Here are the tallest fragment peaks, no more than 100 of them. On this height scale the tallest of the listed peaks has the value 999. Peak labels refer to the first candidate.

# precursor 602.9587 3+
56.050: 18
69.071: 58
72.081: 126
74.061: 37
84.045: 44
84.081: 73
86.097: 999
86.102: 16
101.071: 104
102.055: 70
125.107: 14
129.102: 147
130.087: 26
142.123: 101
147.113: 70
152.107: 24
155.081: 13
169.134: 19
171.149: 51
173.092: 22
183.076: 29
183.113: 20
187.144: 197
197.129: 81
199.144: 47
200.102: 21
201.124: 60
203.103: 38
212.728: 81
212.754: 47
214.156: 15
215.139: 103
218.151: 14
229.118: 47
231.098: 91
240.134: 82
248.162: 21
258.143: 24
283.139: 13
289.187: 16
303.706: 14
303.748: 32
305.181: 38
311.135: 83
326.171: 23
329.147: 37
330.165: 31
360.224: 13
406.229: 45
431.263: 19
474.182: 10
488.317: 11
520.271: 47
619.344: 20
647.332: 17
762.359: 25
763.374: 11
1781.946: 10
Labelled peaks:
* 147.113 = y1 +K
* 74.061 = y1++
* 248.162 = y2 +T
* 305.181 = y3 +G
* 406.229 = y4 +T
* 520.271 = y5 +N
* 619.344 = y6 +V
* 215.139 = b2 +IT
* 129.102 = y1-H2O
* 130.087 = y1-NH3
* 197.129 = b2-H2O
* 326.171 = b3-H2O
* 187.144 = a2
* 201.124 = int(EV-CO)
* 203.103 = int(TE-CO)
* 229.118 = int(EV)
* 231.098 = int(TE)
* 240.134 = int(EK-H2O)
* 258.143 = int(EK)
* 330.165 = int(TEV)
* 72.081 = Imm-V
* 84.045 = Imm-E-H2O
* 84.081 = Imm-K-NH3
* 86.097 = Imm-L/I
* 102.055 = Imm-E
Candidates:
#1 ITEVEKEDDEVNTGTK	0.90
Modified residues: none
Monoisotopic mass: 1805.8531 Da
Precursor mass error: +0.7 ppm
Intensity explained: 71%
Cleavages seen: 7 of 15
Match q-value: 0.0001
Residues whose order the peaks leave open: I1-T2, E3-E10
Looks chimeric with: EAQIDTDAAAAK/2 at m/z 602.30, with y2 218.151, y3 289.187, b3 329.147, y4 360.224, y5 431.263, y7 647.332, y8 762.359

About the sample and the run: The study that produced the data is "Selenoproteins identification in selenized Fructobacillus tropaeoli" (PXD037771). Sample organism: Fructobacillus tropaeoli. Recorded for this sample: strain: CRL 2034; material: cell-free extract; medium: MRSf; time: 24 h growth; extract: size-exclusion chromatography selenium peak fraction, trypsin digest. Cleaved with trypsin. Instrument = Q Exactive HF; fragmentation = HCD.